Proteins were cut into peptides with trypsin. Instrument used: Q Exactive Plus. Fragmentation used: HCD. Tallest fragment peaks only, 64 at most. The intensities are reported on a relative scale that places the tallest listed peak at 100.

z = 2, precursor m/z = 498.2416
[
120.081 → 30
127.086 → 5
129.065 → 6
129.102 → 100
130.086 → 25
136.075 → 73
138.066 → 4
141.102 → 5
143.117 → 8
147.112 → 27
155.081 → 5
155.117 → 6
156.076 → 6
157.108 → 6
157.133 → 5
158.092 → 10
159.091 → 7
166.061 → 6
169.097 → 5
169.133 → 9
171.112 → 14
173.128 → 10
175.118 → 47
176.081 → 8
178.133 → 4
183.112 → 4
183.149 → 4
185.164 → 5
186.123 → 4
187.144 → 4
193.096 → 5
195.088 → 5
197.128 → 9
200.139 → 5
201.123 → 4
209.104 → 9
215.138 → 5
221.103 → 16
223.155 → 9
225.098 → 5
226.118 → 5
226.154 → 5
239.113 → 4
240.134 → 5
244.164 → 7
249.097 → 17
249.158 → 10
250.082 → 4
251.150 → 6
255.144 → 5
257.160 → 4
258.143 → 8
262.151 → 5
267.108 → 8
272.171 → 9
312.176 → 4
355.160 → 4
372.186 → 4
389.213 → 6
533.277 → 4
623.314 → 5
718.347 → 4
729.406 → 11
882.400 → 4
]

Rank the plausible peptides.
IGSDAYNQK (confidence 98%)

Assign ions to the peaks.
y1-H2O = 129.10; y1-NH3 = 130.09; Y immonium = 136.08; a2 = 143.12; y1 = 147.11; b2 = 171.11; b3-H2O = 240.13; y2-H2O = 257.16; b3 = 258.14; b4-H2O = 355.16; y3-NH3 = 372.19; y3 = 389.21; y5 = 623.31; y8 = 882.40

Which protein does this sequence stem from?
OmpA family protein (E4Q23_13225, A0ABX1U007, Candidatus Accumulibacter), residues 148 to 156; number of other genes with the same peptide: 1.